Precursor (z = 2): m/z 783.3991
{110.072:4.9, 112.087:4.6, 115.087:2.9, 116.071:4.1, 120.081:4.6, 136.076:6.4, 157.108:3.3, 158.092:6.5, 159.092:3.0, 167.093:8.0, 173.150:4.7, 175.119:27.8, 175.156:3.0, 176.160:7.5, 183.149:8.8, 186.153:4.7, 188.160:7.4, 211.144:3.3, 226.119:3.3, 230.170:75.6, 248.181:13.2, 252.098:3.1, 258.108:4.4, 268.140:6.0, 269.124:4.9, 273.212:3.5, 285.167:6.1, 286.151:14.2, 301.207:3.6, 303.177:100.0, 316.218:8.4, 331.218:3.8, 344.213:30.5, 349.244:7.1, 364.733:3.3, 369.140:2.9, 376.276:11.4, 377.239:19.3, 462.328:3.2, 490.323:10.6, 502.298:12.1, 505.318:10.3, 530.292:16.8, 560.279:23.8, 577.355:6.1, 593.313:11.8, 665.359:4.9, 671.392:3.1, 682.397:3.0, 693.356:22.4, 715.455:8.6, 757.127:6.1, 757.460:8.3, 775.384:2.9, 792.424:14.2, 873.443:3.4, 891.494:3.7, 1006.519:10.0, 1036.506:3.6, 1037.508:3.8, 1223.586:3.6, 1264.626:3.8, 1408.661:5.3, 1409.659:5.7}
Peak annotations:
175.119: y1+ +R
303.177: y2+ +Q
560.279: y5+ +AAD
873.443: y8+ +VVD
1036.506: y9+ +Y
344.213: b1+ +(+229.16)-N
530.292: b2+ +W
693.356: b3+ +Y
792.424: b4+ +V
891.494: b5+ +V
1006.519: b6+ +D
157.108: y1-H2O+
158.092: y1-NH3+
285.167: y2-H2O+
286.151: y2-NH3+
316.218: a1+
502.298: a2+
665.359: a3+
258.108: int. DAA
112.087: immonium R-NH3
136.076: immonium Y
159.092: immonium W
230.170: intact tag
1037.508: y9+ M+1
Putative peptide: (+229.16)-NWYVVDAADQR
Match probability: 0.99
Calculated mass: 1564.7837 Da | Precursor error: -0.0 ppm | Matched intensity: 63% | Protein match: Large ribosomal subunit protein uL13 (rplM, Q31L33) | Residues: 15-25 | Species: Synechococcus elongatus | Neutral mass: 1564.784 Da

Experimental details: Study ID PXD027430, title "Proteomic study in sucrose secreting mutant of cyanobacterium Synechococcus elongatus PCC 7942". Organism: Synechococcus elongatus PCC 7942 = FACHB-805. Sample details: strain: PCC 7942. The digestion used trypsin. Which instrument? Q Exactive HF.